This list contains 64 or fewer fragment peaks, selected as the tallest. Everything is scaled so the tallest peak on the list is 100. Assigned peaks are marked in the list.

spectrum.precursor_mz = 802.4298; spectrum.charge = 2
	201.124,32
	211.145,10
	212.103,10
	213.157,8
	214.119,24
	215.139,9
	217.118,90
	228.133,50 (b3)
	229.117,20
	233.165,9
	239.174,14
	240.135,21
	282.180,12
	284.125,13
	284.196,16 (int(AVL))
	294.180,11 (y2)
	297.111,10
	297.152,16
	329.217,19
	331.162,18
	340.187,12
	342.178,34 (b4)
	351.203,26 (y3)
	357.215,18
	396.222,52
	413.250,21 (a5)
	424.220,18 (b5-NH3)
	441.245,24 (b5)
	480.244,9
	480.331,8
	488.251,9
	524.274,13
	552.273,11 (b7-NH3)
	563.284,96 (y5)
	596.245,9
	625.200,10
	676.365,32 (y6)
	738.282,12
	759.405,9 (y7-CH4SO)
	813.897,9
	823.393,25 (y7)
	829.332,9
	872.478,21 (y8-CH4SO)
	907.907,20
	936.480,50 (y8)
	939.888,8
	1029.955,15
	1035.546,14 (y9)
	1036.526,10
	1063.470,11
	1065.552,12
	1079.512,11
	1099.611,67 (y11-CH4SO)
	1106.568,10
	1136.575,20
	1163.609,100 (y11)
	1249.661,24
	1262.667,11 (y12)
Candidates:
1. GGLNVGAVLM[Oxidation]LPDGFK (99%)
Mods: oxidation on M10; Monoisotopic mass: 1602.8440 Da; Precursor mass error: +0.7 ppm; Bond coverage: 10 of 15; From protein: Cytochrome f (petA, P26293); Position in protein: 108-123; Precursor neutral mass: 1602.845 Da

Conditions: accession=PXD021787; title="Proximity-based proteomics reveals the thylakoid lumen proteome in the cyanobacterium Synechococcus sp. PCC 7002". The study's record names Synechococcus sp. and Picosynechococcus sp. PCC 7002. Conditions of this sample: strain: PCC 7002; material: cells; medium: A+ medium, 37 °C, continuous light; treatment: biotin-phenol 2.5 mM 30 min then H2O2 10 mM 1 min (APEX2 labelling); extract: streptavidin enrichment of biotinylated proteins, on-bead trypsin digest. The protein sample was treated with trypsin for digestion. Tandem mass spectra were obtained on Q Exactive HF-X. These are deconvoluted peaks, so an ion of higher charge, the precursor included, can appear at its 1+ m/z.